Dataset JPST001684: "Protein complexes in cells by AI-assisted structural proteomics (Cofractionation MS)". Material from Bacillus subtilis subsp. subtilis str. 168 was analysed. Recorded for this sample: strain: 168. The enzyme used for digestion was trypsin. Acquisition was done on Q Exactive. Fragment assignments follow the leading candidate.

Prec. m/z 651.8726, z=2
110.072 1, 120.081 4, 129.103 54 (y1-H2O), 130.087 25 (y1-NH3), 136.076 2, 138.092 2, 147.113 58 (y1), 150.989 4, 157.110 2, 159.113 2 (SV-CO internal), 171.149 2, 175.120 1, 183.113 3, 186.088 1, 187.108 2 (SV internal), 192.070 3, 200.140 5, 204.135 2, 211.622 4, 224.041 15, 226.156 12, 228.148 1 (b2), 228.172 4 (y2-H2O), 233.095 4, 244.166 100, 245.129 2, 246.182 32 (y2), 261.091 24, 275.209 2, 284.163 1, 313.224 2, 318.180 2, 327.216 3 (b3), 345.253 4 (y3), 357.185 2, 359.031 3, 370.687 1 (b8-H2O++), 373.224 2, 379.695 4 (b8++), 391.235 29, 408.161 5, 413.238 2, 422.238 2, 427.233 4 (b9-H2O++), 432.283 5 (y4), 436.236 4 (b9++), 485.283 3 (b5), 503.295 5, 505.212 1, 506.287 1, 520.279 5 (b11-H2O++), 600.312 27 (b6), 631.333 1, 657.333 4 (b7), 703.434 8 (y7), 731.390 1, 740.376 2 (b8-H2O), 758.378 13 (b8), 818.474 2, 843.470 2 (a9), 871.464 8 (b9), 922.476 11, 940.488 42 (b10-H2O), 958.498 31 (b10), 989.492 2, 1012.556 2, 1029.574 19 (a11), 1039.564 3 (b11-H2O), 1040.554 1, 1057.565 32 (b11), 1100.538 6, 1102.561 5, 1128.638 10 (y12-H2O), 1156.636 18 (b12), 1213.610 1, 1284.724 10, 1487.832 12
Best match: RAVGTN[Deamidated]GTLSVVK
Assignment confidence: almost certain, 99%
Formula: C55H99N17O19
Share of listed intensity explained: 58%
Cleavages seen: 10 of 12
From protein: 33 kDa chaperonin (hslO, P37565)
Order taken from the database: R1-A2, G4-T5